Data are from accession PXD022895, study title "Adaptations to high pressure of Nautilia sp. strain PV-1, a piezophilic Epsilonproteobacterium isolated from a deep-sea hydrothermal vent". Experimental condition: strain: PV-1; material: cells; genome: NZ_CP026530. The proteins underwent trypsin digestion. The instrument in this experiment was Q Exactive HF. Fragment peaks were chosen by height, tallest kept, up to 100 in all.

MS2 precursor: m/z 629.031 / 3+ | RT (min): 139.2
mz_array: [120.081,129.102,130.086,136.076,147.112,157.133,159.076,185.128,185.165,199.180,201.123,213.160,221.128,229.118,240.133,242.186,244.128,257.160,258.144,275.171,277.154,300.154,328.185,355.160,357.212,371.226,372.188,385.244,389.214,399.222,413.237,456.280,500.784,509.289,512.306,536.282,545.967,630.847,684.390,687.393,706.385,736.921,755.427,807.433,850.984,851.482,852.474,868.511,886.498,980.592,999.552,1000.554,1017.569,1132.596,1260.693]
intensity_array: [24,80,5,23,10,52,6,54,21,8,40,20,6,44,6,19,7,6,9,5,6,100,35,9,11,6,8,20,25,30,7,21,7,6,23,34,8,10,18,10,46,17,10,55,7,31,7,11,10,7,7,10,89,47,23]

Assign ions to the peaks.
m/z 147.112: y1 +K
m/z 275.171: y2 +Q
m/z 389.214: y3 +N
m/z 536.282: y4 +F
m/z 706.385: y6 +GL
m/z 807.433: y7 +T
m/z 1017.569: y9 +PL
m/z 509.289: y9++
m/z 1132.596: y10 +D
m/z 1260.693: y11 +K
m/z 630.847: y11++
m/z 687.393: y12++ +I
m/z 736.921: y13++ +V
m/z 850.984: y15++ +DI
m/z 886.498: y16++ +A
m/z 185.128: b2 +IA
m/z 300.154: b3 +D
m/z 413.237: b4 +I
m/z 512.306: b5 +V
m/z 868.511: b8 +IKD
m/z 129.102: y1-H2O
m/z 130.086: y1-NH3
m/z 257.160: y2-H2O
m/z 258.144: y2-NH3
m/z 372.188: y3-NH3
m/z 999.552: y9-H2O
m/z 851.482: b8-NH3
m/z 157.133: a2
m/z 385.244: a4
m/z 159.076: int. TG
m/z 185.165: int. IV-CO
m/z 201.123: int. DI-CO
m/z 213.160: int. IV
m/z 229.118: int. DI
m/z 242.186: int. IK
m/z 244.128: int. KD
m/z 328.185: int. DIV
m/z 357.212: int. IKD
m/z 399.222: int. ADIV
m/z 456.280: int. VIKD
m/z 120.081: imm(F)

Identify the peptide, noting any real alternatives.
IADIVIKDPLTGLFNQK
Reliability: 99%

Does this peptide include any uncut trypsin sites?
Cleavage was missed after K7, for a total of 1.

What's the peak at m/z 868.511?
m/z 868.511 is assigned as b8, that is, the first 8 residues (IADIVIKD), charge 1+.

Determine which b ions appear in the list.
b2, b3, b4, b5 and b8.

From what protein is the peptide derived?
CBS domain pair protein (NAMH_0423, B9L886, Nautilia profundicola), residues 125 to 141.